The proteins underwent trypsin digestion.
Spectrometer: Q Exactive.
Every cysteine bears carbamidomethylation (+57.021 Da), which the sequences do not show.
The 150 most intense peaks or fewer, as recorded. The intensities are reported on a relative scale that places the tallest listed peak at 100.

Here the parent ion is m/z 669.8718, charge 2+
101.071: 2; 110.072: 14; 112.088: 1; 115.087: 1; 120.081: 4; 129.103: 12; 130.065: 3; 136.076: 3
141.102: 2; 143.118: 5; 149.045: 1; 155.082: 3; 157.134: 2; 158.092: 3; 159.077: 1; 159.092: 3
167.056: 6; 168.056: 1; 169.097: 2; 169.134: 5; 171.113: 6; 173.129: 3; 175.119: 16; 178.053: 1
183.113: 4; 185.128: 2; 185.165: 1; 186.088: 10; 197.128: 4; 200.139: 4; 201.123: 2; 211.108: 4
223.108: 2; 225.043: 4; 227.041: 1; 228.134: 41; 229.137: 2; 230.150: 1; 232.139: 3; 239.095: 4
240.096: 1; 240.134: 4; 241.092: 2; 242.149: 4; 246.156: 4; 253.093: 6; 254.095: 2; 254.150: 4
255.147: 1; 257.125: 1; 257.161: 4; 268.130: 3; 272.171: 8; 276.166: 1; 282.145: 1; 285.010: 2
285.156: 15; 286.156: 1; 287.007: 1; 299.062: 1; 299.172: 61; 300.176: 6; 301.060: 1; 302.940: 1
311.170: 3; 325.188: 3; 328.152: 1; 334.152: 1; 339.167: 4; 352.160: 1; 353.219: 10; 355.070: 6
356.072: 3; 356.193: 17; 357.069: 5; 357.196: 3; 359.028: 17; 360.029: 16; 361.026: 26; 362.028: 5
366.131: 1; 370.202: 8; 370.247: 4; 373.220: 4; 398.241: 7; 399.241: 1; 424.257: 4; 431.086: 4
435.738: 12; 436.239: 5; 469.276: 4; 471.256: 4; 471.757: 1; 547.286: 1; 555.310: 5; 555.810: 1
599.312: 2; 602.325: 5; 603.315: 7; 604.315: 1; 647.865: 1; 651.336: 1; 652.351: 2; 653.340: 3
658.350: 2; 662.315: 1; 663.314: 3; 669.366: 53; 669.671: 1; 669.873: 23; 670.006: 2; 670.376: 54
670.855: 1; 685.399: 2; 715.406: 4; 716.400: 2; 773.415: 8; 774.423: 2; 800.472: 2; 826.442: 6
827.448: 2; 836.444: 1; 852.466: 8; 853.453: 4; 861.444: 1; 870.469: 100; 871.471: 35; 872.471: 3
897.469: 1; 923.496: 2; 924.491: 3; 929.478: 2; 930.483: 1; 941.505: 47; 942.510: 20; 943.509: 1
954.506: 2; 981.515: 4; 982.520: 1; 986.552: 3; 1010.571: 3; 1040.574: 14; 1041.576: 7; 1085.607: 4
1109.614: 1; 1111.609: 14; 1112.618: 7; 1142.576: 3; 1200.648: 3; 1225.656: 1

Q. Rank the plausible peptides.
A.
#1 INAVAPGLTETPR (confidence 99%)

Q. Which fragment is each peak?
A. y1 +R = 175.119, y2 +P = 272.171, y3 +T = 373.220, y5 +TE = 603.315, y6 +L = 716.400, y7 +G = 773.415, y8 +P = 870.469, y8++ = 435.738, y9 +A = 941.505, y9++ = 471.256, y10 +V = 1040.574, y11 +A = 1111.609, y12 +N = 1225.656, b2 +IN = 228.134, b3 +A = 299.172, b4 +V = 398.241, b5 +A = 469.276, y1-NH3 = 158.092, y2-NH3 = 255.147, y3-NH3 = 356.193, y8-H2O = 852.466, y9-H2O = 923.496, b2-NH3 = 211.108, b3-NH3 = 282.145, a2 = 200.139, a4 = 370.247, precursor++ = 669.873, int. AP-CO = 141.102, int. AV-CO = 143.118, int. PG = 155.082, int. AP = 169.097, int. AV = 171.113, int. NA = 186.088, int. AVA = 242.149, int. NAV = 285.156, int. VAPG = 325.188, int. ETP = 328.152, immonium R-NH3 = 112.088, b2 M+1 = 229.137, int. NAV M+1 = 286.156, b3 M+1 = 300.176, y3-NH3 M+1 = 357.196, b4 M+1 = 399.241, y8++ M+1 = 436.239, y9++ M+1 = 471.757, y5 M+1 = 604.315, y7 M+1 = 774.423, y8 M+1 = 871.471, y8 M+2 = 872.471, y9 M+1 = 942.510, y9 M+2 = 943.509, y10 M+1 = 1041.576, y11 M+1 = 1112.618

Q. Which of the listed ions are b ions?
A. b2, b3, b4 and b5.

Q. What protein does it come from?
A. Ketoreductase, short chain dehydrogenase/reductase family (FRAAL0345, Q0RTS7), residues 173 to 185.